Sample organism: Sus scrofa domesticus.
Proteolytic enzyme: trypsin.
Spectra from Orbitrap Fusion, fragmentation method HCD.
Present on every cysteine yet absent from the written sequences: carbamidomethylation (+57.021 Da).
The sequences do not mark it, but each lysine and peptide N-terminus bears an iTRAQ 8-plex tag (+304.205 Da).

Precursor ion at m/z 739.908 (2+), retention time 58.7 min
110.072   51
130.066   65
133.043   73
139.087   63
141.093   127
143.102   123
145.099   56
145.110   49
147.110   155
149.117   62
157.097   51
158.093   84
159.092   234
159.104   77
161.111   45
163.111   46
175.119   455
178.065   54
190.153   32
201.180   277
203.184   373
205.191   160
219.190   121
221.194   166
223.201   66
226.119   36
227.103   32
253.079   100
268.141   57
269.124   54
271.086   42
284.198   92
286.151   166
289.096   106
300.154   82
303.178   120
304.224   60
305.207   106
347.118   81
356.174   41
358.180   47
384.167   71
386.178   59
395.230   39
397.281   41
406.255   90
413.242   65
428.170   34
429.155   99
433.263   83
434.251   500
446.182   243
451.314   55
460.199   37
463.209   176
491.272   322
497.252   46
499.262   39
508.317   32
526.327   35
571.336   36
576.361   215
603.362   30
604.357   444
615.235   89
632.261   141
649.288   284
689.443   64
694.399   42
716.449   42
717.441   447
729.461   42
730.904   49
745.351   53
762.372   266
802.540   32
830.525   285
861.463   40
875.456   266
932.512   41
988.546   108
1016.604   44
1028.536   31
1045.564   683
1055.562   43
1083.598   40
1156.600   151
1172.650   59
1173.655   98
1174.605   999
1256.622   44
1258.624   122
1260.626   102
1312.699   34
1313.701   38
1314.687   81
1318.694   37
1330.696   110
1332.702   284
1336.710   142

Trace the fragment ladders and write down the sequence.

The precursor, m/z 739.908 with charge state 2+, has neutral mass 1477.801 Da.

From a start of water plus a proton (19.018), the y ions read from the C-terminal end:
y1 175.119: +156.101 = R
y2 303.178: +128.059 = Q
y3 463.209: +160.031 = C(+57.02)
y4 649.288: +186.079 = W
y5 762.372: +113.084 = L/I
y6 875.456: +113.084 = L/I
y7 988.546: +113.090 = L/I
y8 1045.564: +57.018 = G
Difference between MH+ and the last y ion: 433.24 = E with the terminal +304.21

Series: b; read from: N-terminus; start: a proton (1.007):
b1 434.251: +433.244 = E with the terminal +304.21
b2 491.272: +57.021 = G
b3 604.357: +113.085 = L/I
b4 717.441: +113.084 = L/I
b5 830.525: +113.084 = L/I
b6 1016.604: +186.079 = W
Subtracting water and the last b ion from MH+: 444.19 = a gap, not read here

Assigned peptide EGLLLWCQR, theoretical mass 1477.802 Da. The ladders do not distinguish L from I.

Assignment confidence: 99%
What each peak is: y1 (175.119), y2 (303.178), y3 (463.209), y4 (649.288), y5 (762.372), y6 (875.456), y7 (988.546), y8 (1045.564), b1 (434.251), b2 (491.272), b3 (604.357), b4 (717.441), b5 (830.525), b6 (1016.604), y1-17 (158.093), y2-17 (286.151), y3-17 (446.182), y4-17 (632.261), y5-17 (745.351), y8-17 (1028.536), a1 (406.255), a3 (576.361), a5 (802.540), precursor-18^2 (730.904), int GLL (284.198), int CQ (289.096), int WC (347.118), int GLLL (397.281), int LWC (460.199), imm. C(cam) (133.043), imm. W (159.092)